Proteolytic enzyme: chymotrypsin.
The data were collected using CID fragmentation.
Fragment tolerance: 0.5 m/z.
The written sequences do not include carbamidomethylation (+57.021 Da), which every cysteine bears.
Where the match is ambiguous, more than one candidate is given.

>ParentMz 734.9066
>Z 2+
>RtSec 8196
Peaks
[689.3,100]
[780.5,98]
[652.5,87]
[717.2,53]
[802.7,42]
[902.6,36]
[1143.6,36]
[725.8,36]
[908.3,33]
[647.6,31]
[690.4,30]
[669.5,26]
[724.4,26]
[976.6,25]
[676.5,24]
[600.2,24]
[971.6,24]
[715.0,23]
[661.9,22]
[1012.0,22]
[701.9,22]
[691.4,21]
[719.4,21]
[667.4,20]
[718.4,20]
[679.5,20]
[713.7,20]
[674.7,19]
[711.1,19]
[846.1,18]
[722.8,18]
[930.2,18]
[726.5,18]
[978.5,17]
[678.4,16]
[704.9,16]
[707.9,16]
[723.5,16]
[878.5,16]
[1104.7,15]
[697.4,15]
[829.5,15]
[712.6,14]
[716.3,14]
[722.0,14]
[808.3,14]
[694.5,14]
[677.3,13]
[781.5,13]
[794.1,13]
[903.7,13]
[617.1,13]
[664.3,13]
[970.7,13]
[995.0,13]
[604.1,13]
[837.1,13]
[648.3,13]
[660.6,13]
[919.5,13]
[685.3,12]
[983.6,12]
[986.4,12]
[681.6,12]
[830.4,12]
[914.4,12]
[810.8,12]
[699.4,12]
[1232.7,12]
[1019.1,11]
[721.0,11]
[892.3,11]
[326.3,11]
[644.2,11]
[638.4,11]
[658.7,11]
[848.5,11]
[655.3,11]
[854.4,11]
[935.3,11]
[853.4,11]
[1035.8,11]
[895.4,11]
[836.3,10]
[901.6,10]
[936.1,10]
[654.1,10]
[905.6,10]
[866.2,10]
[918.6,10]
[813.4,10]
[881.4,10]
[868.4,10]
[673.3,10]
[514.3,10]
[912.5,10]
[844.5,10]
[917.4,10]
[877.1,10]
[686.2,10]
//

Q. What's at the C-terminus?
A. The residue is phenylalanine (F).

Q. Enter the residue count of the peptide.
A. Peptide length = 14 residues.

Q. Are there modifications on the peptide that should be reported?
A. No.

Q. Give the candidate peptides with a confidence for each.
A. VILPEDLPVGAQAF - 0.99

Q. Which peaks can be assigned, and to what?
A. 326.3 = b3; 667.4 = b6; 689.3 = y7; 690.4 = y7 isotope; 725.8 = precursor-H2O^2; 780.5 = b7; 781.5 = b7 isotope; 917.4 = y9; 976.6 = b9; 1104.7 = b11; 1143.6 = y11; 1232.7 = b12

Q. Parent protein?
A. Cadherin-related family member 2 (CDHR2, Q9BYE9), residues 33 to 46.

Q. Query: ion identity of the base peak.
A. The identity of the m/z 689.3 peak is y7: the last 7 residues (PVGAQAF), charge 1+.

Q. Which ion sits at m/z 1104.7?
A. m/z 1104.7 is due to b11, that is, the first 11 residues (VILPEDLPVGA), charge 1+.

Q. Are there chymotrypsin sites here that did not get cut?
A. Zero missed sites.